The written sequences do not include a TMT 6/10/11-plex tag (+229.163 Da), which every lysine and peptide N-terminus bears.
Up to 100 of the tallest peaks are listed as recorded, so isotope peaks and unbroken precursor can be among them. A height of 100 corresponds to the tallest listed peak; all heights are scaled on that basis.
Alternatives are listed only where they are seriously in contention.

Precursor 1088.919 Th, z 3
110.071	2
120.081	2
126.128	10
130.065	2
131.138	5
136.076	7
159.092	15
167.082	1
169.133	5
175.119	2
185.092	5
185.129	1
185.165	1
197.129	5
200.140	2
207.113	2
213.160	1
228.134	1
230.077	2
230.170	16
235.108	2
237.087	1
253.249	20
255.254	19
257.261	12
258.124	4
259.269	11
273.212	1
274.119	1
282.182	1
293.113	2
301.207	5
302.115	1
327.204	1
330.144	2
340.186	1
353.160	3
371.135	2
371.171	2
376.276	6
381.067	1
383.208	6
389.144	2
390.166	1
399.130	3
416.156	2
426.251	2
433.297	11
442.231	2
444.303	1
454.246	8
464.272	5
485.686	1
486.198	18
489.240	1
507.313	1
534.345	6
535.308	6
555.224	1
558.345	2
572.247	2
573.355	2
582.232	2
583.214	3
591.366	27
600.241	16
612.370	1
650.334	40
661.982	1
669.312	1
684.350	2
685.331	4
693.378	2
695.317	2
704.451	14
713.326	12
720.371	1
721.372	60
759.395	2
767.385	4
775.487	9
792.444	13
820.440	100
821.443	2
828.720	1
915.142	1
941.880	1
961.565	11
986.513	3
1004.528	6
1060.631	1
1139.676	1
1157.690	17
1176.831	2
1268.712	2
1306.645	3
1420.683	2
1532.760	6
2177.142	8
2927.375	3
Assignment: AYADAVPSWDNIVIAYEPVWAIGTGK
Est. probability: 0.99
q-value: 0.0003
From protein: Triosephosphate isomerase, chloroplastic (KIW84_031555, A0A9D5B0R7)
Residues: 205-230
Taxon: Pisum sativum
Residues whose order the peaks leave open: P7-S8, W9-I12, V13-E17
Interpreted peaks: y1 = 376.276; y2 = 433.297; y3 = 534.345; y4 = 591.366; y5 = 704.451; y6 = 775.487; y7 = 961.565; y8 = 1060.631; y9 = 1157.690; b1 = 301.207; b2 = 464.272; b3 = 535.308; b4 = 650.334; b5 = 721.372; b6 = 820.440; b8 = 1004.528; b12 = 1532.760; y4-H2O = 573.355; y9-H2O = 1139.676; y10-H2O = 1268.712; b8-H2O = 986.513; a1 = 273.212; a3 = 507.313; a5 = 693.378; a6 = 792.444; int. PS-H2O = 167.082; int. VP-CO = 169.133; int. PS = 185.092; int. IA = 185.129; int. IV-CO = 185.165; int. VP = 197.129; int. NI-CO = 200.140; int. YA-CO = 207.113; int. IV = 213.160; int. NI = 228.134; int. DN = 230.077; int. YA = 235.108; int. WA = 258.124; int. SW = 274.119; int. YE = 293.113; int. WD = 302.115; int. NIV = 327.204; int. PSW-H2O = 353.160; int. SWD-H2O = 371.135; int. PSW = 371.171; int. PVW = 383.208; int. SWD = 389.144; int. YEP = 390.166; int. WDN = 416.156; int. DNIV = 442.231; int. PVWA = 454.246; int. PSWD = 486.198; int. PSWDN = 600.241; int. PSWDNI = 713.326; imm. Y = 136.076; imm. W = 159.092; cleaved tag = 230.170; reporter ion = 126.128; reporter ion = 131.138; b6 M+1 = 821.443

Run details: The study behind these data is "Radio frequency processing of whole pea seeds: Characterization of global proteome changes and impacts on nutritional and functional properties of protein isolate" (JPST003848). Species of origin: Lathyrus oleraceus subsp. oleraceus. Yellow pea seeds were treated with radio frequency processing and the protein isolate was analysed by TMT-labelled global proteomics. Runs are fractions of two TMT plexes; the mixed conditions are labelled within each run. Sample details: material: seed protein isolate. Digestion: trypsin. Instrument for these spectra: Q Exactive.